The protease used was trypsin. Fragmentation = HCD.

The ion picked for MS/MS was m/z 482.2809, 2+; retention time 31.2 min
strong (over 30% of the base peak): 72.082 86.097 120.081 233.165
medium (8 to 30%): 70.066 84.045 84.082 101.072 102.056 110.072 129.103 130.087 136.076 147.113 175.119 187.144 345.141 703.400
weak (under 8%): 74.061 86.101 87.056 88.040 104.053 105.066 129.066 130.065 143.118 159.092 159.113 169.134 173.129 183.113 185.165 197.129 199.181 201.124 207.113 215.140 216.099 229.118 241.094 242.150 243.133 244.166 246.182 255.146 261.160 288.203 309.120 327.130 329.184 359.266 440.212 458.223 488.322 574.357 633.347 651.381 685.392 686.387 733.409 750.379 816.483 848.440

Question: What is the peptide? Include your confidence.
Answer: FLESQIVK - 0.99

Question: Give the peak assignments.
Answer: Imm-V = 72.082; Imm-E-H2O = 84.045; Imm-K-NH3 = 84.082; Imm-L/I = 86.097; Imm-Q = 101.072; Imm-E = 102.056; Imm-F = 120.081; y1-H2O = 129.103; y1-NH3 = 130.087; y1 = 147.113; int LE-CO = 215.140; int SQ = 216.099; a2 = 233.165; int QI = 242.150; int LE = 243.133; y4²⁺ = 244.166; y2 = 246.182; b2 = 261.160; int ESQ-H2O = 327.130; int SQI = 329.184; int ESQ = 345.141; y3 = 359.266; int LESQ = 458.223; y5 = 574.357; y6-H2O = 685.392; y6 = 703.400; y7 = 816.483

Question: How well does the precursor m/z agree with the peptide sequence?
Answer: A theoretical m/z of 482.2791 puts the error at +3.7 ppm.

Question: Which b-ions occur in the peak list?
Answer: b2.

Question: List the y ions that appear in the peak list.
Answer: y1, y2, y3, y4, y5, y6 and y7.